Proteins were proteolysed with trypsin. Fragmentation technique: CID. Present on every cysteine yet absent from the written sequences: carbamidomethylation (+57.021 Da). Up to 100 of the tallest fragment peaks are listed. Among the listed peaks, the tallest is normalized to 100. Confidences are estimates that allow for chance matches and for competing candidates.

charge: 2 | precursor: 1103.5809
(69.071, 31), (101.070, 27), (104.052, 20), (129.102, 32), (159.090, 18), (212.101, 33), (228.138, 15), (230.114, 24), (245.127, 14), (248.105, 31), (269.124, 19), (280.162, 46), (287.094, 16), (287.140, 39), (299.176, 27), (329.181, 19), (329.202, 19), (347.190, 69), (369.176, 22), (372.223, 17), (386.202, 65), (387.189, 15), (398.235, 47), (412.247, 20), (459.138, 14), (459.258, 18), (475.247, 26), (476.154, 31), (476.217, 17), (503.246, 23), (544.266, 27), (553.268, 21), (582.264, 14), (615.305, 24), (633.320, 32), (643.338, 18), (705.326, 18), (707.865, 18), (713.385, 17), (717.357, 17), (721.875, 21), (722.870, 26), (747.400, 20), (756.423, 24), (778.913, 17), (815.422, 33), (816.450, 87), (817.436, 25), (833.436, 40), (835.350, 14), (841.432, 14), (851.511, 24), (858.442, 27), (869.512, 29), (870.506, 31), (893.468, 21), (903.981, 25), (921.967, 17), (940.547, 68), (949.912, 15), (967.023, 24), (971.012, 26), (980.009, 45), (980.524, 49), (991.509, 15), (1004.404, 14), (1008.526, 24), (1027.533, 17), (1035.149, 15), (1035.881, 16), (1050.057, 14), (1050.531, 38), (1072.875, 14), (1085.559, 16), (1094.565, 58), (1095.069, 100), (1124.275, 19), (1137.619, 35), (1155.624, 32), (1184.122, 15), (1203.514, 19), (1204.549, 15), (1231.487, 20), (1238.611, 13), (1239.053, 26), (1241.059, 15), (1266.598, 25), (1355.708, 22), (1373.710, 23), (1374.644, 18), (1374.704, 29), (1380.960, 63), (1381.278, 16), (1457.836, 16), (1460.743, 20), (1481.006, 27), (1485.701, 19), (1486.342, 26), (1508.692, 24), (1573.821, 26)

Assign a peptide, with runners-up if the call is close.
TPFISPLLASQSMSIGTQVGTA
Reliability: almost certain, 99%

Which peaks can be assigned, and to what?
{"imm Q": 101.070, "imm M": 104.052, "y3-H2O+": 230.114, "y4-H2O+": 329.181, "y4+": 347.190, "internal GTQV": 386.202, "b4+": 459.258, "y5+": 475.247, "y7-H2O+": 615.305, "y7+": 633.320, "b6+": 643.338, "b7+": 756.423, "y9-H2O+": 815.422, "y9+": 833.436, "b8-H2O+": 851.511, "b8+": 869.512, "b9+": 940.547, "parent-H2O++": 1094.565, "parent-NH3++": 1095.069, "b11-H2O+": 1137.619, "b11+": 1155.624, "y13+": 1266.598, "b13-H2O+": 1355.708, "b13+": 1373.710, "b13+ isotope": 1374.704, "b14+": 1460.743, "b15+": 1573.821}

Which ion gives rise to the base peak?
What appears at m/z 1095.069 is parent-NH3++, namely the whole peptide after loss of ammonia.

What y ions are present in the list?
y4, y5, y7, y9 and y13.